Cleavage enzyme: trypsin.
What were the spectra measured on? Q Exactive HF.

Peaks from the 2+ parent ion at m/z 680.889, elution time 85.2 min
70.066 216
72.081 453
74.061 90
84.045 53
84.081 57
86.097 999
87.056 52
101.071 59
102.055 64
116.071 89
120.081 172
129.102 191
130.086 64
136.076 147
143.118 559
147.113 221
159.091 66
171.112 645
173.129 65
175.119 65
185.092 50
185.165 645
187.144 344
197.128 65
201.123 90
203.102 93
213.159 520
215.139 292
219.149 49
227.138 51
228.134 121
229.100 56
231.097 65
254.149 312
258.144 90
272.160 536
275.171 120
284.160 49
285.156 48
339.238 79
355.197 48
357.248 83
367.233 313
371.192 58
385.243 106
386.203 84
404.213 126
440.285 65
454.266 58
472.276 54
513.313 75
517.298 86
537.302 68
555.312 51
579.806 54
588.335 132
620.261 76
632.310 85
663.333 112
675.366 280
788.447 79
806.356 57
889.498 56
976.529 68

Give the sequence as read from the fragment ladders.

Neutral precursor mass: 1359.763 Da, from m/z 680.889 at charge 2+.

y series, read from the C-terminus, beginning at water plus a proton (19.018):
y1 147.113: +128.095 = K
y2 275.171: +128.058 = Q
y3 404.213: +129.042 = E
y4 517.298: +113.085 = L/I
y5 588.335: +71.037 = A
y6 675.366: +87.031 = S
y7 788.447: +113.081 = L/I
y8 889.498: +101.051 = T
y9 976.529: +87.031 = S
Interval from the last y ion to the full peptide (MH+): 384.24 = a gap, left open

From a start of one proton (1.007), the b ions read from the N-terminal end:
b2 171.112: +170.105 = maybe A + V, or G + L/I; order not shown
b3 272.160: +101.048 = T
b4 385.243: +113.083 = L/I
b5 472.276: +87.033 = S

Result: <170.105>TLSTLSALEQK, incomplete where a mass is shown. Each L may be isoleucine.

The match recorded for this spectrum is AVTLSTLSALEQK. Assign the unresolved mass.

170.105 = AV (calculated 170.106)
Total: 1359.761 Da calculated, 1359.763 Da from the precursor.

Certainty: 99%
What each peak is:
| m/z | ion |
|---|---|
| 72.081 | V immonium |
| 74.061 | T immonium |
| 84.045 | E-H2O immonium |
| 84.081 | K-NH3 immonium |
| 86.097 | L/I immonium |
| 101.071 | Q immonium |
| 102.055 | E immonium |
| 129.102 | y1-H2O |
| 130.086 | y1-NH3 |
| 143.118 | a2 |
| 147.113 | y1 |
| 171.112 | b2 |
| 173.129 | int(VT-CO) |
| 187.144 | int(TL-CO) |
| 197.128 | int(TL-H2O) |
| 201.123 | int(VT) |
| 215.139 | int(TL) |
| 254.149 | b3-H2O |
| 258.144 | y2-NH3 |
| 272.160 | b3 |
| 275.171 | y2 |
| 357.248 | a4 |
| 367.233 | b4-H2O |
| 371.192 | int(LEQ) |
| 385.243 | b4 |
| 386.203 | y3-H2O |
| 404.213 | y3 |
| 454.266 | b5-H2O |
| 472.276 | b5 |
| 517.298 | y4 |
| 555.312 | b6-H2O |
| 588.335 | y5 |
| 675.366 | y6 |
| 788.447 | y7 |
| 889.498 | y8 |
| 976.529 | y9 |